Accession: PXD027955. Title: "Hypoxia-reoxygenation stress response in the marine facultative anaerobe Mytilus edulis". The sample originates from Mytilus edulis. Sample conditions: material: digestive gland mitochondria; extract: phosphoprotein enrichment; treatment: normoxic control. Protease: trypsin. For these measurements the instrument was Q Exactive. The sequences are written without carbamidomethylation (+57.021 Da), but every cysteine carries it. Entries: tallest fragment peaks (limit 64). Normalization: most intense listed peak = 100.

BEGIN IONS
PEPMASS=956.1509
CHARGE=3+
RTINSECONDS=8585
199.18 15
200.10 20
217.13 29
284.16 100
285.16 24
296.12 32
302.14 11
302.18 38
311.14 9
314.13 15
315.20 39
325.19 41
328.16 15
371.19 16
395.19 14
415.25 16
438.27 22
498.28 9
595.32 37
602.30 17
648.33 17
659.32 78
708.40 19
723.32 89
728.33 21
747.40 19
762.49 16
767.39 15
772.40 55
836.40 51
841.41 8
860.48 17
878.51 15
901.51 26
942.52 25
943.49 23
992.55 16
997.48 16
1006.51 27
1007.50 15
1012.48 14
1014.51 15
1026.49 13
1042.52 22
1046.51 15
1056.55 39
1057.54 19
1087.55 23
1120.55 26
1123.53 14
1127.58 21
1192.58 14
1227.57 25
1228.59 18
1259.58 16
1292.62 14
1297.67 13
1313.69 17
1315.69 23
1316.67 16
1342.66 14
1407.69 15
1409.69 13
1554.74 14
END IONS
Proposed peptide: STLITDGSTPINLFNTANGLIGGM(ox)M(ox)PAK
Match probability: 90%
PTMs: oxidation on M24 and oxidation on M25; Molecular formula: C123H204N32O42S2; Precursor mass error: +2.0 ppm; Intensity explained: 46%; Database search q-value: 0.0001; Observed mass: 2865.431 Da; Residues whose order the peaks leave open: S1-L3, T5-S8, T9-L13, F14-N15, T16-A17, G19-L20, G22-M25, P26-K28
Assignments:
mz,ion
284.16,b3-H2O
302.18,b3
315.20,y3
325.19,internal PIN
415.25,b4
438.27,internal PINL
602.30,y6-CH4SO
659.32,y7-CH4SO
723.32,y7
772.40,y8-CH4SO
836.40,y8
1006.51,y10
1046.51,y20++
1056.55,y11-CH4SO
1120.55,y11
1127.58,y12-CH4SO
1292.62,y13
1313.69,b13